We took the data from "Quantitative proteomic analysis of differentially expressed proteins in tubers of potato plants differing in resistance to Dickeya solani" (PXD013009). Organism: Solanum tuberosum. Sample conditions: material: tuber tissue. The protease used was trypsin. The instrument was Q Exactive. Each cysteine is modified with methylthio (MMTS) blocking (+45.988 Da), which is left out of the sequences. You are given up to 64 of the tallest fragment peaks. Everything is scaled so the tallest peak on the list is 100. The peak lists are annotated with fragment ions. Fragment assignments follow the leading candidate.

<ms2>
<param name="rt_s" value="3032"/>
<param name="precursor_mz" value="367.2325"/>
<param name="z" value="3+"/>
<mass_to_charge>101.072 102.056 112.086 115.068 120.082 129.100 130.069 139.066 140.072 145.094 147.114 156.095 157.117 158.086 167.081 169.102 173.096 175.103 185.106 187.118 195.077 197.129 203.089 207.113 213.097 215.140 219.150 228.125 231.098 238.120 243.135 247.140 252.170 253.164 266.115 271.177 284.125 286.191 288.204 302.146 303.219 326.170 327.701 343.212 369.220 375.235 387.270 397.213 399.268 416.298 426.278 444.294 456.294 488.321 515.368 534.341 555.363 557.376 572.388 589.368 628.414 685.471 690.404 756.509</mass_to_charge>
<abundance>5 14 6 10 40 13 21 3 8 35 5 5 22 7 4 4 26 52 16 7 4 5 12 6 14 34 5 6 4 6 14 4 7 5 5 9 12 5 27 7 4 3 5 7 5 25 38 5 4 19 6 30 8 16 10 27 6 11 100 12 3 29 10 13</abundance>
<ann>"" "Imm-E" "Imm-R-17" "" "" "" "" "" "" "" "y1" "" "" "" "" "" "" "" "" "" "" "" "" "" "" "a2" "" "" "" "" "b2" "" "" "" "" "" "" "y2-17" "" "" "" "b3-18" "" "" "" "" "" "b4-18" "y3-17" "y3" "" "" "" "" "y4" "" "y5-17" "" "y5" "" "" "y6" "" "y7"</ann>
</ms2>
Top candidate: LETAIGVLRK [confident, 99%]
Modified residues: none; Bonds covered: 7 of 9; Order not shown by the fragments: L1-E2, L8-R9